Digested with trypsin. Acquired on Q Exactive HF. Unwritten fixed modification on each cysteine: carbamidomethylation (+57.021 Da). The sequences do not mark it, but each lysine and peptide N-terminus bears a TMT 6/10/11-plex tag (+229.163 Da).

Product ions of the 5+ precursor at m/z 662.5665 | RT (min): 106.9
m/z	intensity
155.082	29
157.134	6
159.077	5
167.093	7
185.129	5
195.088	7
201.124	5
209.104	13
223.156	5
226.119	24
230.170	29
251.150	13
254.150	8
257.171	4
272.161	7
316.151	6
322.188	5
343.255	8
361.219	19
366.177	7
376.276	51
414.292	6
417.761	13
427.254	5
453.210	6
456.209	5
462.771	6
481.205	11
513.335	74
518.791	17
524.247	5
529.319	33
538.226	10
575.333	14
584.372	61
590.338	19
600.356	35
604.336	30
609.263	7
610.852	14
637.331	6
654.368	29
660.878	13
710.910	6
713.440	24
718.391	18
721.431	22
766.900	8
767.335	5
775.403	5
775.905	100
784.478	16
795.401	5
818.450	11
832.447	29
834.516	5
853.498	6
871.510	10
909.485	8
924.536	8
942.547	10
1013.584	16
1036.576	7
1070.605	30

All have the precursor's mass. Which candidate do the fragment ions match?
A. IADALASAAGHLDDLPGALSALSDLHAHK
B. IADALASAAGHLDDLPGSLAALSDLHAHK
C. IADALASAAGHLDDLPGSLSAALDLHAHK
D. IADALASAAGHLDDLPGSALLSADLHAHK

A, IADALASAAGHLDDLPGALSALSDLHAHK.

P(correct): 0.99
Marked peaks:
155.08  PG internal
157.13  AL-28 internal
159.08  AS internal
167.09  GH-28 internal
185.13  AL internal
195.09  GH internal
201.12  LS internal
209.10  HA internal
223.16  HL-28 internal
226.12  PGA internal
230.17  whole tag
251.15  HL internal
254.15  LAS-18 internal
257.17  y2^2+
272.16  LAS internal
316.15  LSD internal
322.19  LHA internal
343.26  b1
361.22  y4^2+
366.18  HLD internal
376.28  y1
414.29  b2
417.76  y5^2+
453.21  SDLH internal
481.21  HLDD internal
513.34  y2
518.79  y7^2+
529.32  b3
575.33  y8^2+
584.37  y3
600.36  b4
604.34  b11^2+
610.85  y9^2+
654.37  y10^2+
660.88  b12^2+
710.91  y11^2+
713.44  b5
718.39  b13^2+
721.43  y4
766.90  b14-18^2+
775.91  b14^2+
784.48  b6
832.45  b15^2+
834.52  y5
853.50  b7-18
871.51  b7
909.49  b17^2+
924.54  b8-18
942.55  b8
1013.58  b9
1036.58  y7
1070.61  b10